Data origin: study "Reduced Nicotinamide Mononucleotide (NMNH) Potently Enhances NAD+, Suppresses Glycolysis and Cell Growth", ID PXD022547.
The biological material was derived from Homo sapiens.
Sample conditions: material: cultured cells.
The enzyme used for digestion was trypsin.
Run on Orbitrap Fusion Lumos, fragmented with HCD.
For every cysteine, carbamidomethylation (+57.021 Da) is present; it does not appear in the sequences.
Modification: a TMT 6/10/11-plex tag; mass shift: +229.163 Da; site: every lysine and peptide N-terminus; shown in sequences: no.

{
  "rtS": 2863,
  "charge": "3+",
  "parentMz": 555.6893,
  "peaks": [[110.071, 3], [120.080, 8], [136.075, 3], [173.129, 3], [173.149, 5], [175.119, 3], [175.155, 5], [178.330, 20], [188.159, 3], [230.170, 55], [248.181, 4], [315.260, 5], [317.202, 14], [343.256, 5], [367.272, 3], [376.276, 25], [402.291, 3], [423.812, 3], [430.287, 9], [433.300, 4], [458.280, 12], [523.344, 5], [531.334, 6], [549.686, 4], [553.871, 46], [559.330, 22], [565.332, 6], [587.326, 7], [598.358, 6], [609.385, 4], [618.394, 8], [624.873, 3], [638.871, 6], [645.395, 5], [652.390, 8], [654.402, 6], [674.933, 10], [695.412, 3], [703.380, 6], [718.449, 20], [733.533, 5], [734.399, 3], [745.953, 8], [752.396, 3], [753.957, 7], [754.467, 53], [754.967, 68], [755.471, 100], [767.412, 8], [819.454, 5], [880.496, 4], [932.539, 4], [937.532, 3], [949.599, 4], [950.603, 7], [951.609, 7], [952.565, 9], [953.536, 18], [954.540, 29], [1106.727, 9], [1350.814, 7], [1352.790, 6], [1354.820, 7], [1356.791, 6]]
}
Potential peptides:
- SIEPYLKK (99%)
Theoretical neutral mass: 1664.0481 Da; Precursor mass error: -1.2 ppm; Intensity explained: 32%; Protein: Succinate dehydrogenase [ubiquinone] iron-sulfur subunit, mitochondrial (SDHB, P21912); Precursor neutral mass: 1664.046 Da; Order not fixed by the main ion series: P4-Y5
Fragment assignments: whole tag at 230.170, y5^2 at 553.871, y1 at 376.276, b3 at 559.330, b1 at 317.202, y7^2 at 674.933, y5 at 1106.727, b2 at 430.287, y6^2 at 618.394, a3 at 531.334, b7^2 at 645.395, b5 at 819.454, y2 at 733.533, y6-H2O^2 at 609.385, p-H2O^3 at 549.686, b6 at 932.539, imm Y at 136.075, a2 at 402.291, y2^2 at 367.272, y3^2 at 423.812